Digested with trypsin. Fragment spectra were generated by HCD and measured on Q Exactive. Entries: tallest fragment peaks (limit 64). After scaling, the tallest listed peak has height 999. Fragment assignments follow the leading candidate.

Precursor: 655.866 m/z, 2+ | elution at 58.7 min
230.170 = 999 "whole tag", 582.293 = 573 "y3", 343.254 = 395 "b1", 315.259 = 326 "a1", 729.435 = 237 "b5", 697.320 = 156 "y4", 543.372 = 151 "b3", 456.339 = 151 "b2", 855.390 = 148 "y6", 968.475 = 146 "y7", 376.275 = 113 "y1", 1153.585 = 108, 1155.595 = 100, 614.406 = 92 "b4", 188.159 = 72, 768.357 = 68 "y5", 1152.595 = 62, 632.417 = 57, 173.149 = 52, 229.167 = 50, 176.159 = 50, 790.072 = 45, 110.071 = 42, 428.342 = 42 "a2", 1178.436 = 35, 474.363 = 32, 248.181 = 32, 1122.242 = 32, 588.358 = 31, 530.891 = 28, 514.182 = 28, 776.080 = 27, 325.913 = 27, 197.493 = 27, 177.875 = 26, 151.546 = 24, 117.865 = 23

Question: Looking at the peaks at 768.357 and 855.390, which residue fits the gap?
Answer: Gap: 87.033 | Match: serine (S) | Residue mass: 87.032

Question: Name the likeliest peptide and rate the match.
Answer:
* (tmt)-IISAN(deam)GC(mmts)K(tmt) (confidence 0.99)